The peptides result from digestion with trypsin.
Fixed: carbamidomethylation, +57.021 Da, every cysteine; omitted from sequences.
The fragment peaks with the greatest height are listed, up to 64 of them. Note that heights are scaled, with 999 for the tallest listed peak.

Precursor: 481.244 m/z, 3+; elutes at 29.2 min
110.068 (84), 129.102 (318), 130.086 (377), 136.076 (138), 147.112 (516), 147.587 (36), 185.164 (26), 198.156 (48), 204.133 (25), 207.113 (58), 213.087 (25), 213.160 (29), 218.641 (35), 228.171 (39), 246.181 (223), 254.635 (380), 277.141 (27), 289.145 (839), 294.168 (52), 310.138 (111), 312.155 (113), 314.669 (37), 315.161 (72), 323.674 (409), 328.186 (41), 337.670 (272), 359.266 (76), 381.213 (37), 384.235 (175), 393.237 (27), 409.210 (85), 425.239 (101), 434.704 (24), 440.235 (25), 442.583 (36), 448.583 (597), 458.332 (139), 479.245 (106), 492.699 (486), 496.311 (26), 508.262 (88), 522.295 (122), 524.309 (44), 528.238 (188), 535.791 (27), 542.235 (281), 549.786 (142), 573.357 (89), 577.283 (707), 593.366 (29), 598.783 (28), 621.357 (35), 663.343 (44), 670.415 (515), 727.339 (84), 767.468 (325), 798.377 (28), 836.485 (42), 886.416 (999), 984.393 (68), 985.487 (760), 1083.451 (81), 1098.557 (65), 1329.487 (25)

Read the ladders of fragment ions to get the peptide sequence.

The precursor at m/z 481.244, charge 3+, has a neutral mass of 1440.710 Da.

y ions, from the C-terminus, starting at water plus a proton (19.018):
y1 147.112: +128.094 = K
y2 246.181: +99.069 = V
y3 359.266: +113.085 = L/I
y4 458.332: +99.066 = V
y5 573.357: +115.025 = D
y6 670.415: +97.058 = P
y7 767.468: +97.053 = P
From the last y ion up to MH+: 674.25 = an unassigned stretch

b series, read from the N-terminus, starting from a proton (1.007):
b2 294.168: +293.161 = maybe H + R; order not shown
b3 393.237: +99.069 = V
b4 508.262: +115.025 = D
b ion 984.393: +476.131 = an unassigned stretch
b ion 1083.451: +99.058 = V
Last b ion to whole peptide (MH+, less water): 340.26 = an unassigned stretch

The complement of y 767.468 lies 166.99 from b 508.262: S(+79.97)

Combined: <gap 293.161>VDS(+79.97)PPDVLVK. These steps give only the mass of each gap. I and L are not distinguished.

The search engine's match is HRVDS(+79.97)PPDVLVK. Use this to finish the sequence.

293.161: HR, 293.160 by calculation
Whole peptide: calculated 1440.713 Da, measured 1440.710.

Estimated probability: 99%
Annotation:
* 129.102 = y1-H2O
* 130.086 = y1-NH3
* 147.112 = y1
* 147.587 = b2++
* 185.164 = VL-CO internal
* 213.087 = PD internal
* 213.160 = VL internal
* 228.171 = y2-H2O
* 246.181 = y2
* 254.635 = b4++
* 277.141 = b2-NH3
* 289.145 = b5-H3PO4++
* 294.168 = b2
* 310.138 = PPD internal
* 312.155 = PDV internal
* 328.186 = DVL internal
* 337.670 = b6-H3PO4++
* 359.266 = y3
* 384.235 = y7++
* 393.237 = b3
* 409.210 = PPDV internal
* 425.239 = PDVL internal
* 448.583 = precursor-H3PO4+++
* 458.332 = y4
* 492.699 = b8++
* 508.262 = b4
* 522.295 = PPDVL internal
* 524.309 = PDVLV internal
* 542.235 = b9++
* 549.786 = b10-H3PO4++
* 573.357 = y5
* 577.283 = b5-H3PO4
* 598.783 = b10++
* 621.357 = PPDVLV internal
* 670.415 = y6
* 767.468 = y7
* 836.485 = y8-H3PO4
* 886.416 = b8-H3PO4
* 984.393 = b8
* 985.487 = b9-H3PO4
* 1083.451 = b9
* 1098.557 = b10-H3PO4